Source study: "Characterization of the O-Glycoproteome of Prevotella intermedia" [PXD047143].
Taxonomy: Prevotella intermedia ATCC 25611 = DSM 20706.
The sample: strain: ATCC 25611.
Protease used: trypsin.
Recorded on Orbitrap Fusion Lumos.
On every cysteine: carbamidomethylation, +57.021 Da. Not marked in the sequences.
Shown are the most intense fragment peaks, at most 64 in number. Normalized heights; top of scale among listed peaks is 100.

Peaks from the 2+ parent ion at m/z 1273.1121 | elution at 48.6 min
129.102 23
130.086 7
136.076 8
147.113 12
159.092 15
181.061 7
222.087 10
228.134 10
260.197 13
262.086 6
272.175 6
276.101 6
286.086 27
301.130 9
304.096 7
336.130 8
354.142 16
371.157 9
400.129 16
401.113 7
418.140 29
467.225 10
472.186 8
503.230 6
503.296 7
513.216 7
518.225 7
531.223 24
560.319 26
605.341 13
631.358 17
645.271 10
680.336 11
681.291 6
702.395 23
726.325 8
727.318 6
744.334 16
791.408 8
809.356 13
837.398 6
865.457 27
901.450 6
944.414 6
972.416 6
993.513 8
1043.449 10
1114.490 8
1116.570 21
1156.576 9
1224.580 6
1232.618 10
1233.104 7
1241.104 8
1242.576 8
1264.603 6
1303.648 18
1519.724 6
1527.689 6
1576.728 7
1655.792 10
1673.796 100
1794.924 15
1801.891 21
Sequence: (+42.01)-NM(+15.99)NLNVKPGTDFYQYAAGGWLK, probability 85%
Formula: C116H169N29O34S
Bonds covered: 17 of 21
Residues whose order the peaks leave open: N1-M2, P8-G9, T10-D11, G19-W20
Fragment ions: 147.113 [y1] | 260.197 [y2] | 503.296 [y4] | 560.319 [y5] | 631.358 [y6] | 702.395 [y7] | 865.457 [y8] | 993.513 [y9] | 1156.576 [y10] | 1303.648 [y11] | 1519.724 [y13] | 1673.796 [y15] | 837.398 [y15^2] | 1801.891 [y16] | 901.450 [y16^2] | 304.096 [b2] | 418.140 [b3] | 531.223 [b4] | 645.271 [b5] | 744.334 [b6] | 1242.576 [b11] | 129.102 [y1-18] | 130.086 [y1-17] | 1655.792 [y15-18] | 286.086 [b2-18] | 354.142 [b3-64] | 400.129 [b3-18] | 401.113 [b3-17] | 467.225 [b4-64] | 513.216 [b4-18] | 680.336 [b6-64] | 726.325 [b6-18] | 276.101 [a2] | 503.230 [a4] | 1264.603 [prec-17^2] | 228.134 [NL internal] | 262.086 [M(+15.99)N internal] | 301.130 [GGW internal] | 371.157 [PGTD internal] | 518.225 [PGTDF internal] | 681.291 [PGTDFY internal] | 136.076 [imm. Y] | 159.092 [imm. W]